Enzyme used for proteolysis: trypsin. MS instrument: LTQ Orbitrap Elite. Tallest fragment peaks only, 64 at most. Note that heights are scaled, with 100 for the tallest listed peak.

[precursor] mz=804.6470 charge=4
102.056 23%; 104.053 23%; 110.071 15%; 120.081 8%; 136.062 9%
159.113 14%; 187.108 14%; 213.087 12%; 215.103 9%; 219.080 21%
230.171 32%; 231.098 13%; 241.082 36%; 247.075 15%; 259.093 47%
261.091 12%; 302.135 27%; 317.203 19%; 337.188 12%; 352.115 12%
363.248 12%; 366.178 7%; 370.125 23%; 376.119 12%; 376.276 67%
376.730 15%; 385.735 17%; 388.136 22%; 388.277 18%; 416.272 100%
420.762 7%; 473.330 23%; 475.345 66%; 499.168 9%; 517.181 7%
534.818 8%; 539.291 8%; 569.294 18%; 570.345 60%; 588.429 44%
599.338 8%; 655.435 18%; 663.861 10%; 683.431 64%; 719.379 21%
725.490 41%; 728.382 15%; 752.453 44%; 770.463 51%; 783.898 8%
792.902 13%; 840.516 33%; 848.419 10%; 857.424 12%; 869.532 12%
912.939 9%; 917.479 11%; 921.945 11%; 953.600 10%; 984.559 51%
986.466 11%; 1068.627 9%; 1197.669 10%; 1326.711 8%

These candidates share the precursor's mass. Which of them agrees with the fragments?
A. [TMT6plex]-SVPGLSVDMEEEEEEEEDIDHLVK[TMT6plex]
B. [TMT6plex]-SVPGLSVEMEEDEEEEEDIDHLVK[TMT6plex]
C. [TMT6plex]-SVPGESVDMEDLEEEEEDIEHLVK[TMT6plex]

The answer is [TMT6plex]-SVPGLSVDMEEEEEEEEDIDHLVK[TMT6plex], option A.

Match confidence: 99%
Marked peaks:
m/z 376.28: y1
m/z 475.35: y2
m/z 588.43: y3
m/z 725.49: y4
m/z 363.25: y4^2
m/z 840.52: y5
m/z 420.76: y5^2
m/z 953.60: y6
m/z 1068.63: y7
m/z 534.82: y7^2
m/z 1197.67: y8
m/z 599.34: y8^2
m/z 1326.71: y9
m/z 663.86: y9^2
m/z 728.38: y10^2
m/z 792.90: y11^2
m/z 857.42: y12^2
m/z 921.95: y13^2
m/z 986.47: y14^2
m/z 317.20: b1
m/z 416.27: b2
m/z 570.35: b4
m/z 683.43: b5
m/z 770.46: b6
m/z 869.53: b7
m/z 984.56: b8
m/z 719.38: y10-H2O^2
m/z 783.90: y11-H2O^2
m/z 848.42: y12-H2O^2
m/z 912.94: y13-H2O^2
m/z 752.45: b6-H2O
m/z 388.28: a2
m/z 655.44: a5
m/z 159.11: internal SV-CO
m/z 187.11: internal SV
m/z 215.10: internal VD
m/z 219.08: internal DM-CO
m/z 231.10: internal EE-CO
m/z 241.08: internal EE-H2O
m/z 247.08: internal DM
m/z 259.09: internal EE
m/z 261.09: internal ME
m/z 302.14: internal SVD
m/z 366.18: internal IDH
m/z 370.13: internal EEE-H2O
m/z 376.12: internal DME
m/z 388.14: internal EEE
m/z 517.18: internal EEEE
m/z 569.29: internal PGLSVD
m/z 102.06: E immonium
m/z 104.05: M immonium
m/z 110.07: H immonium
m/z 230.17: intact tag